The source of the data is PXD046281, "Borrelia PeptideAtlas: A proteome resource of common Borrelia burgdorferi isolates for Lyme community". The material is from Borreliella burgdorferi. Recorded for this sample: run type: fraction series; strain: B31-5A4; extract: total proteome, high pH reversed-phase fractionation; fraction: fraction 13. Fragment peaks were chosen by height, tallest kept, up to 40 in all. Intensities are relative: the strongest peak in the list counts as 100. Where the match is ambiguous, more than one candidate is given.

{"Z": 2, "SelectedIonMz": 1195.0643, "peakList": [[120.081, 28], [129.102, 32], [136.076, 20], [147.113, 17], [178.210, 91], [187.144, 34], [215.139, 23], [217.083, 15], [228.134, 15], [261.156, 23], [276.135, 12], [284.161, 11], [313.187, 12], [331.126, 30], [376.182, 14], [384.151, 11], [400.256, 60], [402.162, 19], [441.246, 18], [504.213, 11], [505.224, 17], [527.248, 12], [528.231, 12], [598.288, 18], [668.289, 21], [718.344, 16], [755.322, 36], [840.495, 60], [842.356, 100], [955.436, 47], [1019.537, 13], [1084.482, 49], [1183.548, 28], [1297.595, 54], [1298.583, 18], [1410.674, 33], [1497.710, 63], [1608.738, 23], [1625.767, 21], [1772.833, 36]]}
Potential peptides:
- TISENAFQSLNVEISSYEDNK picked at isotope +1	90%
Modifications: none
Explained intensity: 75%
Neutral mass: 2388.114 Da (M+1 peak)
Order not shown by the fragments: T1-I2, S3-A6
What each peak is: 120.081 [imm F]; 129.102 [y1-H2O]; 136.076 [imm Y]; 147.113 [y1]; 187.144 [a2]; 215.139 [b2]; 217.083 [internal SE]; 228.134 [internal LN]; 261.156 [y2]; 276.135 [internal FQ]; 284.161 [b3-H2O]; 331.126 [internal SEN]; 376.182 [y3]; 402.162 [internal SENA]; 505.224 [y4]; 527.248 [b5-H2O]; 528.231 [b5-NH3]; 598.288 [b6-H2O]; 668.289 [y5]; 755.322 [y6]; 842.356 [y7]; 955.436 [y8]; 1084.482 [y9]; 1183.548 [y10]; 1297.595 [y11]; 1298.583 [y11 M+1]; 1410.674 [y12]; 1497.710 [y13]; 1608.738 [y14-NH3]; 1625.767 [y14]; 1772.833 [y15]